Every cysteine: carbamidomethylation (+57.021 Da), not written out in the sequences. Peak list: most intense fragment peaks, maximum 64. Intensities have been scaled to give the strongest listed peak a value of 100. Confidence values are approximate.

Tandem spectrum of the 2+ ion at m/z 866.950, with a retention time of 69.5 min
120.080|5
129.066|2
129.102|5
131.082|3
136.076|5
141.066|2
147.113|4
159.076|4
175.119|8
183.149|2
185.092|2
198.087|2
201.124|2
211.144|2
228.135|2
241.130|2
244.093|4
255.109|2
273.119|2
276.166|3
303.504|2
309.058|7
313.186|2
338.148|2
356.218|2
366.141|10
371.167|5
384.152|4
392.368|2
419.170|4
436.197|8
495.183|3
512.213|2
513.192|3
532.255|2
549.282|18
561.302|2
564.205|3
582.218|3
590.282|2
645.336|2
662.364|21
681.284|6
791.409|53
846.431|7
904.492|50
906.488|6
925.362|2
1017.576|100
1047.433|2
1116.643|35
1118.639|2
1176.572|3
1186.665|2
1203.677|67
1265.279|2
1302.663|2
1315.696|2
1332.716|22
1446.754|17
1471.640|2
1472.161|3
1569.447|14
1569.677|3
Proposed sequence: GAGTNESVLIEILCTR, confident
PTMs: only the fixed ones | Calculated mass: 1731.8825 Da | Explained intensity: 77% | Bonds covered: 13 of 15 | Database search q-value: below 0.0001 | Protein: Annexin (G4VI62) | Location: 113-128 | Order taken from the database: G1-A2, G3-T4
Assignments: {"129.066": "b2", "131.082": "internal GT-CO", "141.066": "internal GT-H2O", "159.076": "internal GT", "175.119": "y1", "244.093": "internal NE", "255.109": "internal GTN-H2O", "273.119": "internal GTN", "276.166": "y2", "356.218": "internal LIE", "384.152": "b5-NH3", "419.170": "y3-NH3", "436.197": "y3", "512.213": "b6-H2O", "513.192": "b6-NH3", "532.255": "y4-NH3", "549.282": "y4", "645.336": "y5-NH3", "662.364": "y5", "791.409": "y6", "904.492": "y7", "1017.576": "y8", "1116.643": "y9", "1203.677": "y10", "1315.696": "y11-NH3", "1332.716": "y11", "1446.754": "y12"}

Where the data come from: The sample comes from Schistosoma mansoni. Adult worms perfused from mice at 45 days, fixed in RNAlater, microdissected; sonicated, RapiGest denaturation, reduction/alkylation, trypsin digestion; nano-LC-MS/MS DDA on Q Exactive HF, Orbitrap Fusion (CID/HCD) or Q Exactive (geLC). Sample conditions: material: esophageal fragment; time: adult, 45 days after mouse infection. Cleaved with trypsin.